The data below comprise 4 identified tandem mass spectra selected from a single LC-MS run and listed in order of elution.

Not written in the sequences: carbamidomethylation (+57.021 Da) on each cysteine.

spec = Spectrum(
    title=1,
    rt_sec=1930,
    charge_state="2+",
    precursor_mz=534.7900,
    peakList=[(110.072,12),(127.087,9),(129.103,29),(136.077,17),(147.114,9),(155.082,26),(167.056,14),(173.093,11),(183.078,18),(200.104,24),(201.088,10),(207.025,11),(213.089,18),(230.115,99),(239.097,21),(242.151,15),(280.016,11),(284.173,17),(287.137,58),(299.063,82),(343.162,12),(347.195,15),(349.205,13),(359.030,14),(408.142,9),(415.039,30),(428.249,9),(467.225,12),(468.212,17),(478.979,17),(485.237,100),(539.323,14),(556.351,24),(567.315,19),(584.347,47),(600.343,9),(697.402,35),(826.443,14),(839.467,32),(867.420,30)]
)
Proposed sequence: KIENVPTGPN (90%)
Molecular formula: C46H77N13O16 | Source protein: Peptidyl-prolyl cis-trans isomerase H (PPIH, O43447) | Protein positions: 153-162
Annotated peaks: 127.087 -> internal-GP-CO; 155.082 -> internal-GP; 213.089 -> y2-NH3; 230.115 -> y2; 287.137 -> y3; 343.162 -> internal-ENV; 467.225 -> y5-H2O; 468.212 -> y5-NH3; 485.237 -> y5; 556.351 -> a5; 567.315 -> b5-NH3; 584.347 -> b5; 839.467 -> b8

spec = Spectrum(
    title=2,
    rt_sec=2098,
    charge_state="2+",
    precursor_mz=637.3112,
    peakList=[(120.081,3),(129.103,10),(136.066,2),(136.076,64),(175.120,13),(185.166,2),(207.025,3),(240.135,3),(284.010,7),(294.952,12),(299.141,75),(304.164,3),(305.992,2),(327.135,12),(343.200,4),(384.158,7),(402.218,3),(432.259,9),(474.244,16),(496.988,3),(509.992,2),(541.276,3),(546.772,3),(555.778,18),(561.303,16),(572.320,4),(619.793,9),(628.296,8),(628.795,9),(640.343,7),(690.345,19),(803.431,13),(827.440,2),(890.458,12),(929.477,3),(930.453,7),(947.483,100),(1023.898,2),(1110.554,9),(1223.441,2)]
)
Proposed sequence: YYGSLEEKER (99%)
Molecular formula: C56H84N14O20 | Source protein: U4/U6 small nuclear ribonucleoprotein Prp4 (PRPF4, O43172) | Protein positions: 31-40
Annotated peaks: 136.076 -> imm Y; 175.120 -> y1; 299.141 -> a2; 304.164 -> y2; 327.135 -> b2; 384.158 -> b3; 402.218 -> y6^2; 432.259 -> y3; 474.244 -> y8^2; 546.772 -> y9-H2O^2; 555.778 -> y9^2; 561.303 -> y4; 628.795 -> parent-NH3^2; 690.345 -> y5; 803.431 -> y6; 890.458 -> y7; 929.477 -> y8-H2O; 930.453 -> y8-NH3; 947.483 -> y8; 1110.554 -> y9

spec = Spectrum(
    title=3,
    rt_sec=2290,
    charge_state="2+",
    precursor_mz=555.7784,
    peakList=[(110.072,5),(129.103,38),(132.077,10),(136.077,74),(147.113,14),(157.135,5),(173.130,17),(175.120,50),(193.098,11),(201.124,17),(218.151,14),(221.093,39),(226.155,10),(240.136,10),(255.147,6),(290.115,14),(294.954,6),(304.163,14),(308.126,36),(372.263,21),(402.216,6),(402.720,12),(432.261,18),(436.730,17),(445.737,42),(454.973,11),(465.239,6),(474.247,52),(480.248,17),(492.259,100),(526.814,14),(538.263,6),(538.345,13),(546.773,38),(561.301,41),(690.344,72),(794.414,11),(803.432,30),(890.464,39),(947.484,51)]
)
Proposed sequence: YGSLEEKER (99%)
Molecular formula: C47H75N13O18 | Source protein: U4/U6 small nuclear ribonucleoprotein Prp4 (PRPF4, O43172) | Protein positions: 32-40
Annotated peaks: 136.077 -> imm Y; 173.130 -> internal-SL-CO; 175.120 -> y1; 193.098 -> a2; 201.124 -> internal-SL; 221.093 -> b2; 290.115 -> b3-H2O; 304.163 -> y2; 308.126 -> b3; 402.216 -> y6^2; 432.261 -> y3; 436.730 -> y7-H2O^2; 445.737 -> y7^2; 465.239 -> y8-H2O^2; 474.247 -> y8^2; 546.773 -> parent-H2O^2; 561.301 -> y4; 690.344 -> y5; 803.432 -> y6; 890.464 -> y7; 947.484 -> y8

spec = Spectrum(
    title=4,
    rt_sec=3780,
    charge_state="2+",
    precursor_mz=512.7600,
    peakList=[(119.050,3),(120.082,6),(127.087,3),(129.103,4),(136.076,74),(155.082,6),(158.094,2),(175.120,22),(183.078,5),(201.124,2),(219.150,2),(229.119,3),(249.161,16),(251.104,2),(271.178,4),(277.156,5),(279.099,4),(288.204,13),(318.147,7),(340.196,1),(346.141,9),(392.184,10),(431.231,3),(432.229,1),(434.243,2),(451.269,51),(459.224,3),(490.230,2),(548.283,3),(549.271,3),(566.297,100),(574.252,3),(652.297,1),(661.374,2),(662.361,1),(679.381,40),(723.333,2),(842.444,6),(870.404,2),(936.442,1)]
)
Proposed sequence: [-17.0265]-QAYLDYLR (99%)
Molecular formula: C48H69N11O14 | Source protein: Spliceosome associated factor 3, U4/U6 recycling protein (SART3, Q15020) | Protein positions: 422-429
Annotated peaks: 136.076 -> imm Y; 155.082 -> a2; 158.094 -> y1-NH3; 175.120 -> y1; 183.078 -> b2; 201.124 -> internal-LD-CO; 229.119 -> internal-LD; 249.161 -> internal-YL-CO; 251.104 -> internal-DY-CO; 271.178 -> y2-NH3; 277.156 -> internal-YL; 279.099 -> internal-DY; 288.204 -> y2; 318.147 -> a3; 340.196 -> y5^2; 346.141 -> b3; 392.184 -> internal-YLD; 431.231 -> a4; 434.243 -> y3-NH3; 451.269 -> y3; 459.224 -> b4; 548.283 -> y4-H2O; 549.271 -> y4-NH3; 566.297 -> y4; 574.252 -> b5; 661.374 -> y5-H2O; 679.381 -> y5; 842.444 -> y6

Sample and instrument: The sample derives from Homo sapiens. Fragmentation was carried out by HCD.